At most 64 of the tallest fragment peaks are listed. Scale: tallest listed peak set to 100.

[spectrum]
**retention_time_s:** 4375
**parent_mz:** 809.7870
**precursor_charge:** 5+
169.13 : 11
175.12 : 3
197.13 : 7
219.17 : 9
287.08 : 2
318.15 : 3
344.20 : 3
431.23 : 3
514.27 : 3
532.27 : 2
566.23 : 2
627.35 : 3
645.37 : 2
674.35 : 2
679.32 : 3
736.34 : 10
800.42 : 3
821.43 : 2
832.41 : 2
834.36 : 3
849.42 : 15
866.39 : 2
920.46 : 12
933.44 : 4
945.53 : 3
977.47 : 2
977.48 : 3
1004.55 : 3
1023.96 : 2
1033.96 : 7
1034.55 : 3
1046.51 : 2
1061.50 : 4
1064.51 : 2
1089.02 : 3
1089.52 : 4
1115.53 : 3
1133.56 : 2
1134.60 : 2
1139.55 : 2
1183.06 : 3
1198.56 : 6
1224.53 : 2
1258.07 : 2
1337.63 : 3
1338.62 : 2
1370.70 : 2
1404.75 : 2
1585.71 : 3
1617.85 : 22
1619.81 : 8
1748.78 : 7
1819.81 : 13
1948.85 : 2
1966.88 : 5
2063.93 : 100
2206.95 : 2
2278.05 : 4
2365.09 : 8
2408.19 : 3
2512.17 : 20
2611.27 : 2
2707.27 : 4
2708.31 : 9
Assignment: AHNQDLGLAGSC(cam)LPVFSTLPFAYC(cam)NIHQVC(cam)HYAQR
Conf.: confident
Mods: carbamidomethylation on C12, carbamidomethylation on C24 and carbamidomethylation on C30
Chemical formula: C178H266N52O51S3
Theoretical neutral mass: 4043.8982 Da
Error: +0.1 ppm
Bond coverage: 25 of 34
Organism: Homo sapiens
Precursor neutral mass: 4043.899 Da
Fragment annotation: 169.13: internal PV-CO, 175.12: y1, 197.13: internal PV, 344.20: internal PVF, 431.23: internal PVFS, 532.27: internal PVFST, 566.23: b5, 674.35: y5, 679.32: b6, 736.34: b7, 821.43: a8, 832.41: b8-NH3, 834.36: y6, 849.42: b8, 920.46: b9, 933.44: y7, 977.48: b10, 1023.96: y16-NH3^2, 1046.51: b11-H2O, 1061.50: y8, 1064.51: b11, 1089.02: y17^2, 1089.52: y17^2 iso1, 1139.55: y18^2, 1183.06: y19^2, 1198.56: y9, 1224.53: b12, 1337.63: b13, 1585.71: y12, 1748.78: y13, 1819.81: y14, 1966.88: y15, 2063.93: y16, 2278.05: y18, 2365.09: y19, 2512.17: y20, 2611.27: y21, 2708.31: y22

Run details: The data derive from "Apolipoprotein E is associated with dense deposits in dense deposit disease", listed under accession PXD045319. The analysed material came from Homo sapiens. The study compares the glomerular proteome of two forms of C3 glomerulopathy, dense deposit disease and C3 glomerulonephritis, to explain why deposits appear dense only in dense deposit disease. Glomeruli were laser-microdissected from kidney biopsies of patient cases and controls and analysed by label-free LC-MS/MS. Digest: trypsin.